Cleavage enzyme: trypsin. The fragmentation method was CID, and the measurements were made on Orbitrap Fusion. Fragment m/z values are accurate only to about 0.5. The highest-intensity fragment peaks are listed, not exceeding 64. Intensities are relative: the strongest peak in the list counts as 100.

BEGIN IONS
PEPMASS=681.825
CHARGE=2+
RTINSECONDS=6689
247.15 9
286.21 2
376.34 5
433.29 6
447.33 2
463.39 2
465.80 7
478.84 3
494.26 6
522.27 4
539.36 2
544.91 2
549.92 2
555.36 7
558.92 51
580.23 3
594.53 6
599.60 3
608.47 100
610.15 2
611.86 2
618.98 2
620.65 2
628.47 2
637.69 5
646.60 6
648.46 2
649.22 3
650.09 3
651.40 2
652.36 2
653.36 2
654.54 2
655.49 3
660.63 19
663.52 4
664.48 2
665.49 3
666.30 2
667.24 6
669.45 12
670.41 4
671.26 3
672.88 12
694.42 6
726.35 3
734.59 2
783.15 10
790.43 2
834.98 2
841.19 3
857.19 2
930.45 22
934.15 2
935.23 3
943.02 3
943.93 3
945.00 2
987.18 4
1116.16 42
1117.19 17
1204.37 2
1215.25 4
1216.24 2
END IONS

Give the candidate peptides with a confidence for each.
[TMT6plex]-EYFGGFGEVE
Conf.: almost certain, 99%

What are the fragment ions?
247.15  y(2)
376.34  y(3)
433.29  y(4)
494.26  a(2)
522.27  b(2)
580.23  y(5)
669.45  b(3)
670.41  b(3) 13C
672.88  prec-H2O 2+
694.42  y(7)
726.35  b(4)
783.15  b(5)
930.45  b(6)

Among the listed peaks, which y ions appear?
y2, y3, y4, y5 and y7.

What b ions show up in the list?
b2, b3, b4, b5 and b6.

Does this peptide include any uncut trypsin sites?
No missed cleavages.

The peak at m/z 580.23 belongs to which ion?
The peak at m/z 580.23 is y(5): the last 5 residues (FGEVE), charge 1+.